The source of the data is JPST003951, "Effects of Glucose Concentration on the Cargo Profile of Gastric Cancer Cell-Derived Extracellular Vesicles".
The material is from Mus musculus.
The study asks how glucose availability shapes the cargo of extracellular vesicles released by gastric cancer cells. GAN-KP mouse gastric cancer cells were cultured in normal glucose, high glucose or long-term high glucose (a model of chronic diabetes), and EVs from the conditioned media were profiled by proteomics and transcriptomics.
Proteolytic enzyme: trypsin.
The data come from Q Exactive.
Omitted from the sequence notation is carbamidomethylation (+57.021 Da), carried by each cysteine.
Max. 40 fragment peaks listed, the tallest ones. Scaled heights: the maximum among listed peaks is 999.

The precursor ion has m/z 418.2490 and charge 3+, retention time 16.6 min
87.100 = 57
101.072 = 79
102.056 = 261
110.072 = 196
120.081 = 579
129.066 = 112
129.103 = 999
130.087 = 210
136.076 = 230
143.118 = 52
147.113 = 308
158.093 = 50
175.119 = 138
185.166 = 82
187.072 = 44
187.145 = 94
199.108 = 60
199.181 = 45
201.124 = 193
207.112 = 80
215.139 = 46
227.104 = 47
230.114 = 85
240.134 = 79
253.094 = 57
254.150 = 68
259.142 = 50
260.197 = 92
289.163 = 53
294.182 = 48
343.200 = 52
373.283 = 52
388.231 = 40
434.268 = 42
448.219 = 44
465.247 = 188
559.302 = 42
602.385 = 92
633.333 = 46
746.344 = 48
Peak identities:
ion	m/z
y1-H2O	129.103
y1	147.113
a1	102.056
y1-NH3	130.087
b4-H2O	465.247
y3++	187.145
y5	602.385
y2	260.197
a2	230.114
imm(Q)	101.072
int(TQL)	343.200
y3	373.283
b6-H2O	633.333
y8++	434.268
Putative peptide: EQKPPATQLLK, probability 0.99
Mods: none | Share of listed intensity explained: 51% | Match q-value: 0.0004 | From protein: Cysteine--tRNA ligase, cytoplasmic (Cars1, Q9ER72) | Species: Mus musculus | Precursor neutral mass: 1251.725 Da